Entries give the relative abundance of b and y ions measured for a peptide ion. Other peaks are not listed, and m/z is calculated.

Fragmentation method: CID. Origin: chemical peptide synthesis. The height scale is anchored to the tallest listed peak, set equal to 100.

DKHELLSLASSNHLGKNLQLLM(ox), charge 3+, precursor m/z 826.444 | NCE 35
• 244.1292 — 4 (b2)
• 279.1373 — 14 (y2)
• 368.7030 — 1 (b6(2+))
• 381.1881 — 7 (b3)
• 392.2214 — 12 (y3)
• 412.2191 — 4 (b7(2+))
• 438.2546 — 1 (y7(2+))
• 504.2797 — 12 (b9(2+))
• 510.2307 — 10 (b4)
• 520.2800 — 8 (y4)
• 523.3074 — 10 (y9(2+))
• 591.3117 — 3 (b11(2+))
• 591.8368 — 10 (y10(2+))
• 623.3148 — 18 (b5)
• 633.3640 — 7 (y5)
• 648.3331 — 9 (b12(2+))
• 692.3743 — 16 (y12(2+))
• 716.8626 — 31 (b13(2+))
• 736.3988 — 66 (b6)
• 747.4069 — 21 (y6)
• 771.4089 — 77 (y14(2+))
• 773.4046 — 49 (b14(2+))
• 865.9628 — 9 (b16(2+))
• 871.4669 — 32 (y16(2+))
• 875.5019 — 9 (y7)
• 922.9843 — 19 (b17(2+))
• 928.0089 — 38 (y17(2+))
• 932.5234 — 46 (y8)
• 936.5149 — 20 (b8)
• 979.5264 — 36 (b18(2+))
• 984.5510 — 40 (y18(2+))
• 1007.5520 — 14 (b9)
• 1043.5557 — 49 (b19(2+))
• 1045.6074 — 21 (y9)
• 1049.0723 — 44 (y19(2+))
• 1094.5841 — 9 (b10)
• 1100.0977 — 76 (b20(2+))
• 1117.6017 — 100 (y20(2+))
• 1156.6396 — 60 (b21(2+))
• 1181.6161 — 10 (b11)
• 1181.6492 — 10 (y21(2+))
• 1182.6664 — 6 (y10)
• 1295.6591 — 6 (b12)
• 1296.7092 — 4 (y11)
• 1383.7413 — 1 (y12)
• 1432.7179 — 1 (b13)
• 1541.8104 — 1 (y14)
• 1545.8020 — 1 (b14)

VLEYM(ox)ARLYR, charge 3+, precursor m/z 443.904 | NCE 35
• 175.1190 — 1 (y1)
• 213.1598 — 7 (b2)
• 226.1368 — 1 (y3(2+))
• 304.1874 — 1 (y4(2+))
• 338.1823 — 1 (y2)
• 339.7059 — 1 (y5(2+))
• 342.2024 — 1 (b3)
• 413.2236 — 1 (y6(2+))
• 451.2664 — 1 (y3)
• 494.7553 — 6 (y7(2+))
• 505.2657 — 1 (b4)
• 559.2766 — 100 (y8(2+))
• 578.2970 — 1 (b9(2+))
• 607.3674 — 1 (y4)
• 615.8186 — 14 (y9(2+))
• 652.3011 — 1 (b5)
• 723.3382 — 1 (b6)
• 879.4393 — 1 (b7)

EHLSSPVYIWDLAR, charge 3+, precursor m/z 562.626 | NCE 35
• 175.1190 — 2 (y1)
• 180.1237 — 1 (y3(2+))
• 234.1161 — 1 (b4(2+))
• 246.1561 — 7 (y2)
• 267.1088 — 1 (b2)
• 326.1585 — 5 (b6(2+))
• 330.6768 — 12 (y5(2+))
• 359.2401 — 10 (y3)
• 375.6927 — 6 (b7(2+))
• 380.1928 — 1 (b3)
• 387.2189 — 25 (y6(2+))
• 457.2243 — 43 (b8(2+))
• 467.2249 — 1 (b4)
• 468.7505 — 24 (y7(2+))
• 474.2671 — 38 (y4)
• 513.7664 — 99 (b9(2+))
• 518.2847 — 2 (y8(2+))
• 554.2569 — 7 (b5)
• 566.8111 — 1 (y9(2+))
• 606.8060 — 34 (b10(2+))
• 651.3097 — 4 (b6)
• 653.8431 — 1 (y11(2+))
• 660.3464 — 100 (y5)
• 664.3195 — 20 (b11(2+))
• 710.3852 — 2 (y12(2+))
• 720.8615 — 18 (b12(2+))
• 750.3781 — 25 (b7)
• 756.3801 — 14 (b13(2+))
• 773.4304 — 18 (y6)
• 778.9146 — 11 (y13(2+))
• 913.4414 — 31 (b8)
• 936.4938 — 12 (y7)
• 1026.5255 — 13 (b9)
• 1035.5621 — 1 (y8)
• 1132.6150 — 1 (y9)
• 1212.6047 — 1 (b10)
• 1327.6317 — 1 (b11)

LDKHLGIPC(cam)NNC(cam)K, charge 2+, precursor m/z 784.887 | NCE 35
• 229.1183 — 1 (b2)
• 307.1435 — 8 (y2)
• 357.2133 — 4 (b3)
• 389.2345 — 2 (b7(2+))
• 396.6600 — 5 (y6(2+))
• 421.1864 — 12 (y3)
• 453.2020 — 1 (y7(2+))
• 494.2722 — 5 (b4)
• 517.7762 — 7 (b9(2+))
• 535.2293 — 15 (y4)
• 538.2548 — 3 (y9(2+))
• 574.7977 — 1 (b10(2+))
• 607.3562 — 62 (b5)
• 631.8192 — 4 (b11(2+))
• 664.3777 — 18 (b6)
• 670.8317 — 61 (y11(2+))
• 695.2599 — 19 (y5)
• 711.8345 — 19 (b12(2+))
• 728.3452 — 12 (y12(2+))
• 777.4617 — 93 (b7)
• 792.3127 — 100 (y6)
• 874.5145 — 2 (b8)
• 905.3968 — 8 (y7)
• 962.4183 — 70 (y8)
• 1034.5452 — 2 (b9)
• 1075.5023 — 25 (y9)
• 1148.5881 — 2 (b10)
• 1212.5613 — 29 (y10)
• 1262.6310 — 5 (b11)
• 1422.6616 — 1 (b12)

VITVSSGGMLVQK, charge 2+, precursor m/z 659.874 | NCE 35
• 213.1598 — 8 (b2)
• 275.1714 — 18 (y2)
• 314.2074 — 11 (b3)
• 338.1965 — 1 (y6(2+))
• 374.2398 — 38 (y3)
• 410.2233 — 1 (y8(2+))
• 413.2758 — 10 (b4)
• 453.7393 — 3 (y9(2+))
• 487.3239 — 33 (y4)
• 500.3079 — 16 (b5)
• 553.7974 — 41 (y11(2+))
• 587.3399 — 11 (b6)
• 610.3394 — 4 (y12(2+))
• 618.3643 — 12 (y5)
• 644.3614 — 7 (b7)
• 675.3858 — 27 (y6)
• 701.3828 — 4 (b8)
• 732.4073 — 57 (y7)
• 819.4393 — 46 (y8)
• 832.4233 — 14 (b9)
• 906.4713 — 100 (y9)
• 945.5074 — 26 (b10)
• 1005.5397 — 26 (y10)
• 1044.5758 — 27 (b11)
• 1106.5874 — 65 (y11)
• 1172.6344 — 25 (b12)
• 1219.6715 — 1 (y12)

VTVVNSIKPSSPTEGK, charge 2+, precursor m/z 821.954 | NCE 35
• 300.1918 — 1 (b3)
• 333.1768 — 1 (y3)
• 399.2602 — 3 (b4)
• 421.2607 — 1 (b8(2+))
• 434.2245 — 2 (y4)
• 469.7871 — 2 (b9(2+))
• 513.3031 — 9 (b5)
• 531.2773 — 12 (y5)
• 565.8062 — 1 (y11(2+))
• 600.3351 — 6 (b6)
• 605.3455 — 3 (b12(2+))
• 618.3093 — 7 (y6)
• 622.8277 — 9 (y12(2+))
• 672.3619 — 16 (y13(2+))
• 705.3414 — 7 (y7)
• 713.4192 — 6 (b7)
• 720.3907 — 6 (b14(2+))
• 721.8961 — 19 (y14(2+))
• 772.4199 — 11 (y15(2+))
• 802.3941 — 100 (y8)
• 841.5142 — 2 (b8)
• 930.4891 — 53 (y9)
• 938.5670 — 2 (b9)
• 1025.5990 — 4 (b10)
• 1043.5731 — 16 (y10)
• 1112.6310 — 12 (b11)
• 1130.6052 — 19 (y11)
• 1209.6837 — 1 (b12)
• 1244.6481 — 25 (y12)
• 1310.7314 — 1 (b13)
• 1343.7166 — 8 (y13)
• 1439.7740 — 13 (b14)
• 1442.7849 — 1 (y14)
• 1496.7955 — 2 (b15)

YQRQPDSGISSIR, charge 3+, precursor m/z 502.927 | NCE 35
• 175.1190 — 2 (y1)
• 188.1212 — 1 (y3(2+))
• 224.6188 — 1 (b3(2+))
• 231.6372 — 1 (y4(2+))
• 288.1792 — 5 (y5(2+))
• 288.2030 — 5 (y2)
• 288.6481 — 4 (b4(2+))
• 292.1292 — 14 (b2)
• 316.6899 — 1 (y6(2+))
• 337.1745 — 2 (b5(2+))
• 360.2060 — 4 (y7(2+))
• 375.2350 — 17 (y3)
• 394.6879 — 28 (b6(2+))
• 438.2039 — 13 (b7(2+))
• 448.2303 — 7 (b3)
• 462.2671 — 100 (y4)
• 466.2458 — 29 (y9(2+))
• 466.7147 — 29 (b8(2+))
• 523.2567 — 18 (b9(2+))
• 530.2751 — 1 (y10(2+))
• 566.7727 — 10 (b10(2+))
• 575.3511 — 13 (y5)
• 576.2889 — 22 (b4)
• 608.3256 — 59 (y11(2+))
• 610.2888 — 2 (b11(2+))
• 632.3726 — 23 (y6)
• 666.8307 — 1 (b12(2+))
• 672.3549 — 9 (y12(2+))
• 673.3416 — 9 (b5)
• 719.4046 — 29 (y7)
• 788.3686 — 5 (b6)
• 834.4316 — 3 (y8)
• 875.4006 — 2 (b7)
• 931.4843 — 2 (y9)
• 932.4221 — 8 (b8)
• 1045.5061 — 1 (b9)
• 1059.5430 — 1 (y10)
• 1219.5702 — 1 (b11)

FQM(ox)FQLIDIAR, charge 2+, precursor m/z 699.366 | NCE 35
• 246.1561 — 13 (y2)
• 276.1343 — 28 (b2)
• 294.1792 — 1 (y5(2+))
• 359.2401 — 30 (y3)
• 423.1697 — 36 (b3)
• 474.2671 — 100 (y4)
• 488.2847 — 1 (y8(2+))
• 561.8024 — 15 (y9(2+))
• 570.2381 — 18 (b4)
• 587.3511 — 57 (y5)
• 625.8317 — 7 (y10(2+))
• 811.3807 — 37 (b6)
• 828.4938 — 41 (y7)
• 924.4648 — 47 (b7)
• 975.5622 — 62 (y8)
• 1039.4917 — 16 (b8)
• 1122.5975 — 94 (y9)
• 1152.5758 — 17 (b9)
• 1223.6129 — 13 (b10)
• 1250.6561 — 1 (y10)

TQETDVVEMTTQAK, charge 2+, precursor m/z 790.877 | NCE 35
• 230.1135 — 6 (b2)
• 346.2085 — 5 (y3)
• 359.1561 — 9 (b3)
• 447.2562 — 25 (y4)
• 460.2038 — 5 (b4)
• 548.3038 — 31 (y5)
• 561.2790 — 1 (y10(2+))
• 575.2308 — 12 (b5)
• 674.2991 — 31 (b6)
• 676.3241 — 1 (y12(2+))
• 679.3444 — 36 (y6)
• 740.3534 — 3 (y13(2+))
• 773.3676 — 49 (b7)
• 808.3869 — 84 (y7)
• 902.4102 — 15 (b8)
• 907.4553 — 100 (y8)
• 1006.5237 — 27 (y9)
• 1033.4507 — 17 (b9)
• 1121.5507 — 27 (y10)
• 1134.4983 — 18 (b10)
• 1222.5984 — 37 (y11)
• 1235.5460 — 3 (b11)
• 1351.6410 — 67 (y12)
• 1363.6046 — 8 (b12)
• 1434.6417 — 7 (b13)
• 1479.6996 — 1 (y13)

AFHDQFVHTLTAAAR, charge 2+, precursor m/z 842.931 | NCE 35
• 246.1561 — 1 (y2)
• 317.1932 — 3 (y3)
• 352.2085 — 1 (y7(2+))
• 356.1717 — 8 (b3)
• 388.2303 — 5 (y4)
• 420.7379 — 1 (y8(2+))
• 423.2007 — 1 (b7(2+))
• 470.2722 — 1 (y9(2+))
• 471.1987 — 16 (b4)
• 489.2780 — 14 (y5)
• 491.7301 — 1 (b8(2+))
• 542.2540 — 1 (b9(2+))
• 543.8063 — 1 (y10(2+))
• 599.2573 — 21 (b5)
• 602.3621 — 16 (y6)
• 607.8356 — 2 (y11(2+))
• 649.3198 — 2 (b11(2+))
• 665.3491 — 12 (y12(2+))
• 684.8384 — 3 (b12(2+))
• 703.4097 — 38 (y7)
• 720.3569 — 4 (b13(2+))
• 733.8786 — 100 (y13(2+))
• 746.3256 — 28 (b6)
• 755.8755 — 1 (b14(2+))
• 807.4128 — 11 (y14(2+))
• 845.3940 — 3 (b7)
• 939.5370 — 49 (y9)
• 982.4530 — 18 (b8)
• 1083.5006 — 8 (b9)
• 1086.6055 — 44 (y10)
• 1196.5847 — 10 (b10)
• 1214.6641 — 37 (y11)
• 1297.6324 — 2 (b11)
• 1329.6909 — 28 (y12)
• 1368.6696 — 3 (b12)
• 1439.7067 — 3 (b13)
• 1466.7499 — 1 (y13)
• 1510.7438 — 4 (b14)

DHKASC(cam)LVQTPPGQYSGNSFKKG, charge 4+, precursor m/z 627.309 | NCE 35
• 189.4481 — 1 (y5(3+))
• 191.0977 — 1 (b3(2+))
• 204.1343 — 1 (y2)
• 227.4624 — 1 (y6(3+))
• 240.1525 — 1 (y4(2+))
• 253.0931 — 5 (b2)
• 270.1323 — 2 (b5(2+))
• 271.4622 — 1 (b7(3+))
• 275.4802 — 1 (y8(3+))
• 329.8347 — 1 (y9(3+))
• 332.2292 — 1 (y3)
• 347.1712 — 1 (b9(3+))
• 350.1476 — 1 (b6(2+))
• 369.2007 — 1 (y7(2+))
• 372.5208 — 1 (y10(3+))
• 381.1881 — 2 (b3)
• 406.6896 — 7 (b7(2+))
• 412.7167 — 2 (y8(2+))
• 413.2047 — 1 (b11(3+))
• 445.5556 — 1 (b12(3+))
• 452.2252 — 3 (b4)
• 456.2238 — 65 (b8(2+))
• 456.2299 — 65 (y13(3+))
• 464.5627 — 2 (b13(3+))
• 479.2976 — 1 (y4)
• 489.9124 — 3 (y14(3+))
• 494.2484 — 3 (y9(2+))
• 507.2489 — 2 (b14(3+))
• 520.2531 — 17 (b9(2+))
• 532.5986 — 6 (y15(3+))
• 539.2573 — 5 (b5)
• 558.2776 — 2 (y10(2+))
• 561.6033 — 13 (b15(3+))
• 565.6214 — 5 (y16(3+))
• 566.3297 — 3 (y5)
• 570.7770 — 17 (b10(2+))
• 586.7884 — 3 (y11(2+))
• 590.6140 — 15 (b16(3+))
• 603.3161 — 3 (y17(3+))
• 609.6212 — 16 (b17(3+))
• 635.3148 — 8 (y12(2+))
• 647.6355 — 1 (b18(3+))
• 656.6597 — 2 (y18(3+))
• 676.6462 — 1 (b19(3+))
• 680.3726 — 2 (y6)
• 683.8411 — 100 (y13(2+))
• 685.6703 — 9 (y19(3+))
• 696.3405 — 2 (b13(2+))
• 699.2879 — 3 (b6)
• 709.3494 — 2 (y20(3+))
• 725.6690 — 3 (b20(3+))
• 734.3650 — 59 (y14(2+))
• 737.3940 — 4 (y7)
• 760.3698 — 3 (b14(2+))
• 768.3673 — 3 (b21(3+))
• 797.7340 — 1 (y22(3+))
• 798.3943 — 64 (y15(2+))
• 811.0656 — 2 (b22(3+))
• 812.3719 — 8 (b7)
• 824.4261 — 4 (y8)
• 847.9285 — 20 (y16(2+))
• 885.4174 — 1 (b16(2+))
• 904.4705 — 1 (y17(2+))
• 911.4404 — 7 (b8)
• 984.4858 — 1 (y18(2+))
• 987.4894 — 2 (y9)
• 1014.4656 — 1 (b19(2+))
• 1039.4989 — 1 (b9)
• 1063.5204 — 1 (y20(2+))
• 1087.9999 — 1 (b20(2+))
• 1115.5480 — 1 (y10)
• 1127.5679 — 1 (y21(2+))
• 1140.5466 — 2 (b10)
• 1172.5695 — 1 (y11)
• 1269.6222 — 1 (y12)
• 1366.6750 — 1 (y13)